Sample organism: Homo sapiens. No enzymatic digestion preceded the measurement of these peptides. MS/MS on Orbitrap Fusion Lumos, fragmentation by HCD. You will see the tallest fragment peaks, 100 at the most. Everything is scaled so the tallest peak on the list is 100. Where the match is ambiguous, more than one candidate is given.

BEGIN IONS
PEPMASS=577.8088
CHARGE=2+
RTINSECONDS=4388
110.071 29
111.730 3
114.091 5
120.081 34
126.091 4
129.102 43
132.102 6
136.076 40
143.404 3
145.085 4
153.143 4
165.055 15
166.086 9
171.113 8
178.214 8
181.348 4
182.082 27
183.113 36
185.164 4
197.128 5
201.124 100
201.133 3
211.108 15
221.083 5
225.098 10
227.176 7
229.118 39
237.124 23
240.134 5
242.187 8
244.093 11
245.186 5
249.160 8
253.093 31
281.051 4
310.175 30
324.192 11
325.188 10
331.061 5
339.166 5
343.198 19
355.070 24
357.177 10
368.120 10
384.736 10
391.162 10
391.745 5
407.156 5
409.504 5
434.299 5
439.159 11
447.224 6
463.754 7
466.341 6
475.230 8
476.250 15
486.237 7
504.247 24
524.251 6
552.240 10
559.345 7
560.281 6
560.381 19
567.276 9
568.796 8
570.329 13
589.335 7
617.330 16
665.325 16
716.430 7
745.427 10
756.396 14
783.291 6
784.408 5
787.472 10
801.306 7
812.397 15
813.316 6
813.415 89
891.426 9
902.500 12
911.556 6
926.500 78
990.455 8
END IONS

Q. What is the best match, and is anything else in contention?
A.
* EVLGGEFLKY, 99%

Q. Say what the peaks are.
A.
120.081 → F immonium
136.076 → Y immonium
171.113 → internal-LG
182.082 → y1
201.124 → a2
211.108 → b2-H2O
229.118 → b2
242.187 → internal-LK
244.093 → internal-GGE
310.175 → y2
324.192 → b3-H2O
357.177 → internal-LGGE
391.162 → internal-GGEF
447.224 → internal-GEFL
463.754 → y8^2
567.276 → b6-H2O
570.329 → y4
756.396 → y6
813.415 → y7
926.500 → y8

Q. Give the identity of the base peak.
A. For m/z 201.124, the assignment is a2: the first 2 residues (EV), charge 1+, minus CO.